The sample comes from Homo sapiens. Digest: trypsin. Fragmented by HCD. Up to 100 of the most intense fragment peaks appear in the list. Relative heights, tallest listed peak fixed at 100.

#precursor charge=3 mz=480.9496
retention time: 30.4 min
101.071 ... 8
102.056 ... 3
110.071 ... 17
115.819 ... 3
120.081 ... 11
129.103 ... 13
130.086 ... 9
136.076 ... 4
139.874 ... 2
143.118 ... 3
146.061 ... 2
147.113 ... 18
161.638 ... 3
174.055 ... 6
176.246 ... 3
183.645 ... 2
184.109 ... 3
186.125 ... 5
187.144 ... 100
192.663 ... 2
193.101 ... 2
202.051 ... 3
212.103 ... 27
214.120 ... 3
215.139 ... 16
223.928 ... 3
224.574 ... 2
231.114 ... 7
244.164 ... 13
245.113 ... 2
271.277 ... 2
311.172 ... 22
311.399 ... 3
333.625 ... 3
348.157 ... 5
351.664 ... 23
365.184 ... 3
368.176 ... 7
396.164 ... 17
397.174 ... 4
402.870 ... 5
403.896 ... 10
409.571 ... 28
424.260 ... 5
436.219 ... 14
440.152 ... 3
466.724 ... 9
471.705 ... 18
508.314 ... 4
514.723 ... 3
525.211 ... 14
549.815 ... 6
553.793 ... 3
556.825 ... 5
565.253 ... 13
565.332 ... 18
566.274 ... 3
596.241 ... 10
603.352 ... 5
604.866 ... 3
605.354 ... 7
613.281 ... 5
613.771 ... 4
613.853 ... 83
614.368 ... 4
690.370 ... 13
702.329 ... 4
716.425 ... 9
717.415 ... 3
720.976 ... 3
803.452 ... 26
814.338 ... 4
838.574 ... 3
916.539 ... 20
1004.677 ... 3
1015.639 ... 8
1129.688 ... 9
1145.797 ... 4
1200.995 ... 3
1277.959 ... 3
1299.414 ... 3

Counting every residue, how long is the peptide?
12 residues in total.

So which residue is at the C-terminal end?
Lysine, symbol K.

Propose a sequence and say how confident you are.
TIPNVIISHRYK (99%)

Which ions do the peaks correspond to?
110.071 (imm(H)) | 129.103 (y1-H2O) | 130.086 (y1-NH3) | 136.076 (imm(Y)) | 147.113 (y1) | 184.109 (internal PN-CO) | 186.125 (internal NV-CO) | 187.144 (a2) | 212.103 (internal PN) | 214.120 (internal NV) | 215.139 (b2) | 311.172 (internal PNV) | 409.571 (y10^3+) | 508.314 (y8^2+) | 556.825 (y9-NH3^2+) | 565.332 (y9^2+) | 613.853 (y10^2+) | 690.370 (y5) | 803.452 (y6) | 916.539 (y7)